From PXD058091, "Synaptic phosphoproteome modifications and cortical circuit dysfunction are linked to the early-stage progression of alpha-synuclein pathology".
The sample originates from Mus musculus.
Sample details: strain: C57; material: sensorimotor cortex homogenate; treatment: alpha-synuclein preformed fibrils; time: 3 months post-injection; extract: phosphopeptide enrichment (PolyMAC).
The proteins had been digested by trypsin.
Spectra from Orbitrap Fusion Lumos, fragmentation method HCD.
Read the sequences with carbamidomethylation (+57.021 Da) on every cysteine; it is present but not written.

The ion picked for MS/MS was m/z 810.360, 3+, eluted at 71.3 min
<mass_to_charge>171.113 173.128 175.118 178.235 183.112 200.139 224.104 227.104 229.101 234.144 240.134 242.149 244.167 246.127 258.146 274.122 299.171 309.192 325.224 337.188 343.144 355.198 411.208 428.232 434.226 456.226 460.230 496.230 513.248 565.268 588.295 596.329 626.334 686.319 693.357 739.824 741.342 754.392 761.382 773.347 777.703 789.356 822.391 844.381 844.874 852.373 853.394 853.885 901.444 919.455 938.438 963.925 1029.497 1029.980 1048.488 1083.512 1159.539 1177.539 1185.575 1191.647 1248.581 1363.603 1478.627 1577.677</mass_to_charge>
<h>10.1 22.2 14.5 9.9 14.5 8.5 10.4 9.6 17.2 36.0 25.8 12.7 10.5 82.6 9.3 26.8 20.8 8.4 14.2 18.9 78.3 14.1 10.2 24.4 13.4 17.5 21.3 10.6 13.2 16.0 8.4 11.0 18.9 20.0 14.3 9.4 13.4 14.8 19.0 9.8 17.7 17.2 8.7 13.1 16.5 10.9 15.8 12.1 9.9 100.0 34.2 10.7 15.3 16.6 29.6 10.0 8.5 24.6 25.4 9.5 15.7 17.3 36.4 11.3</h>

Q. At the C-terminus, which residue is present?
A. K, lysine.

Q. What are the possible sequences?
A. CLS(ph)IGIQVDDAEEPEKMAESK
ID confidence: 99%
Other candidates: none

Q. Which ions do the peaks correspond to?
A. int IG = 171.113, int EP = 227.104, y_2 = 234.144, int EK-H2O = 240.134, int IQ = 242.149, a_2 = 246.127, int EK = 258.146, b_2 = 274.122, int GIQ = 299.171, int PEK-H2O = 337.188, b_3-H3PO4 = 343.144, int PEK = 355.198, y_4 = 434.226, b_4-H3PO4 = 456.226, y_8++ = 460.230, b_5-H3PO4 = 513.248, y_5 = 565.268, b_6-H3PO4 = 626.334, int PEKMAE = 686.319, y_6 = 693.357, y_13++ = 739.824, b_7-H3PO4 = 754.392, parent-H3PO4+++ = 777.703, y_14++ = 789.356, y_7 = 822.391, y_15-H2O++ = 844.381, y_15-NH3++ = 844.874, b_7 = 852.373, y_15++ = 853.394, y_8-H2O = 901.444, y_8 = 919.455, y_17++ = 938.438, y_19-H3PO4++ = 1029.497, y_9 = 1048.488, b_10-H3PO4 = 1083.512, y_10-H2O = 1159.539, y_10 = 1177.539, y_11 = 1248.581, y_12 = 1363.603, y_13 = 1478.627, y_14 = 1577.677